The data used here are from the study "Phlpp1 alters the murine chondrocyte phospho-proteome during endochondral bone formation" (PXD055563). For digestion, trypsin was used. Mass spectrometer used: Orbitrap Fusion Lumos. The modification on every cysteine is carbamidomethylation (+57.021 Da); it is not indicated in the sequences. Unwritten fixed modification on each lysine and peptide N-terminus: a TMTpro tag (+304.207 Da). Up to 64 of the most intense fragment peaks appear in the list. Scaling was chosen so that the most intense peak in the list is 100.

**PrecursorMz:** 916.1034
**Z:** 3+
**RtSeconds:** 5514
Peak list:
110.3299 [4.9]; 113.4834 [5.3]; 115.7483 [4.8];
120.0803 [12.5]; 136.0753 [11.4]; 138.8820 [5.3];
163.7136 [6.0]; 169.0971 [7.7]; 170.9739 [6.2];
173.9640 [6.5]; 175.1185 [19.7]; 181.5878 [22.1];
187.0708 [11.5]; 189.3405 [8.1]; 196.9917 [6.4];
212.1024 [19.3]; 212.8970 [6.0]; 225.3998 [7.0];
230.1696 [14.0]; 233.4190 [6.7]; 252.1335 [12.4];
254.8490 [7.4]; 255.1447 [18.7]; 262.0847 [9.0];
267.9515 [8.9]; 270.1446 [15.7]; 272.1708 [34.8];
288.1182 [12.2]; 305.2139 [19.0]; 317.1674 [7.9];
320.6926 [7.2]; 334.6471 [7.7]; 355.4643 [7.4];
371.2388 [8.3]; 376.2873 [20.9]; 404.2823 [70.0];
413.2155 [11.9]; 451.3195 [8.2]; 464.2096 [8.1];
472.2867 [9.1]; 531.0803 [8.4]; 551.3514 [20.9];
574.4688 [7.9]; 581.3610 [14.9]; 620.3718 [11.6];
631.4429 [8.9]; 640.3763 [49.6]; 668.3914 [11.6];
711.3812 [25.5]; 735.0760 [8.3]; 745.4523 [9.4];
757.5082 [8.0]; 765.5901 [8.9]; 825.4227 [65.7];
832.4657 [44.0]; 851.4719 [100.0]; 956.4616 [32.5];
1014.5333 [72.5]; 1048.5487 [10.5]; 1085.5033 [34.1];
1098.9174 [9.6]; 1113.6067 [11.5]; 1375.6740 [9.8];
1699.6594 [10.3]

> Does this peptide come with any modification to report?
No modifications to list.

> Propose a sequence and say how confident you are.
#1 VFCNMETGETCVYPNPATVPR (confidence 99%)

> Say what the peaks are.
120.0803: imm(F)
136.0753: imm(Y)
169.0971: int(PA)
175.1185: y1
187.0708: int(GE)
212.1024: int(PN)
252.1335: int(PAT-H2O)
255.1447: y2-NH3
262.0847: int(TC)
270.1446: int(PAT)
272.1708: y2
288.1182: int(ETG)
305.2139: cleaved tag
320.6926: y6²⁺
371.2388: y3
376.2873: a1
404.2823: b1
472.2867: y4
551.3514: b2
640.3763: y6
711.3812: b3
825.4227: b4
851.4719: y8
956.4616: b5
1014.5333: y9
1085.5033: b6
1113.6067: y10

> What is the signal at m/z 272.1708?
Identity of m/z 272.1708: y2 - the last 2 residues (PR), charge 1+.

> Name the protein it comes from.
Collagen alpha-1(II) chain (Col2a1, P28481), residues 1313 to 1333.

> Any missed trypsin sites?
No.

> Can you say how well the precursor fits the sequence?
The calculated m/z equals 916.1035; accordingly, the error equals -0.1 ppm.